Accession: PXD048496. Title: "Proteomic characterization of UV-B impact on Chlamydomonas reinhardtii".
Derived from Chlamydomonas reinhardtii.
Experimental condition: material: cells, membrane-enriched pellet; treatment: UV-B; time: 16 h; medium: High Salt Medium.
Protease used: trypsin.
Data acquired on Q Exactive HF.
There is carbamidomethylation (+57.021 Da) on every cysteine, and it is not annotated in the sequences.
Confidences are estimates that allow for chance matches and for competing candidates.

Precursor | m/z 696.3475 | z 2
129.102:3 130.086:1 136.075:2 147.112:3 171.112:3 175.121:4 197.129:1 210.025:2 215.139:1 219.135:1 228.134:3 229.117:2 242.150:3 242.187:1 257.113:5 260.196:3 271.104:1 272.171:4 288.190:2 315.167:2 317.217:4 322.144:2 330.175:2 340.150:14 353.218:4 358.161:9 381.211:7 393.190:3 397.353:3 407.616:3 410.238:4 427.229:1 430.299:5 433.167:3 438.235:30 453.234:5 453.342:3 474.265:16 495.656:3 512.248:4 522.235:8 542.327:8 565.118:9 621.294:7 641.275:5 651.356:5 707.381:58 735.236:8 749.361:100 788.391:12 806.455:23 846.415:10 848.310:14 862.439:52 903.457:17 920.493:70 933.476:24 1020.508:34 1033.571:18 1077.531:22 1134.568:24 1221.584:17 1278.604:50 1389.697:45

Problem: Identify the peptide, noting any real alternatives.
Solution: LGSGGSALGAVESMR
Confidence: high, 90%

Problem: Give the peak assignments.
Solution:
171.112: b2
175.121: y1
228.134: internal GAV
229.117: internal VE
242.150: internal ALG
315.167: b4
393.190: y3
512.248: b7-H2O
522.235: y4
621.294: y5
749.361: y7
862.439: y8
933.476: y9
1020.508: y10
1077.531: y11
1134.568: y12
1221.584: y13
1278.604: y14

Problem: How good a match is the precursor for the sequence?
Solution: -5.0 ppm, based on a calculated m/z of 696.3510.